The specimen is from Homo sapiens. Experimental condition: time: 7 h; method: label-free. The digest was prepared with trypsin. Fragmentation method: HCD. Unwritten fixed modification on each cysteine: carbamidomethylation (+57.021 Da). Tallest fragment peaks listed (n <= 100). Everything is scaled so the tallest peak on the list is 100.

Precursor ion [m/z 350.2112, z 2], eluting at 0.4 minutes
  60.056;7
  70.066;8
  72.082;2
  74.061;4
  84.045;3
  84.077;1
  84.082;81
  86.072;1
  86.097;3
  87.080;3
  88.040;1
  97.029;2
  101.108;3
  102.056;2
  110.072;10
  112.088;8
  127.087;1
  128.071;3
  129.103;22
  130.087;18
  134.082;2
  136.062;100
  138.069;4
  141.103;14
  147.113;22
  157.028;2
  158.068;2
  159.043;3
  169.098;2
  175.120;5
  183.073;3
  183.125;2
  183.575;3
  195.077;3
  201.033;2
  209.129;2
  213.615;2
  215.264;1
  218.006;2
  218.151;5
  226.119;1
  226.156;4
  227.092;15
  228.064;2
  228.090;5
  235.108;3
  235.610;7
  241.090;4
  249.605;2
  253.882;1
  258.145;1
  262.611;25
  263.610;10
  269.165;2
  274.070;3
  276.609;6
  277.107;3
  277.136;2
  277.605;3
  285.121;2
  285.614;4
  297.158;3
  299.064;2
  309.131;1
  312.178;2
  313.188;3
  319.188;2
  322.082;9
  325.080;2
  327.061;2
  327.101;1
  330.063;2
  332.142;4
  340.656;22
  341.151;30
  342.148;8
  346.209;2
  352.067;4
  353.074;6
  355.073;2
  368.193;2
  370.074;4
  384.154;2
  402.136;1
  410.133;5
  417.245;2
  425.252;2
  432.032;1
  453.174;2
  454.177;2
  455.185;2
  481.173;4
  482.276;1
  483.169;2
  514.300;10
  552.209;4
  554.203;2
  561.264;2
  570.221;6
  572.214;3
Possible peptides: no peptide assigned
Observed mass: 698.408 Da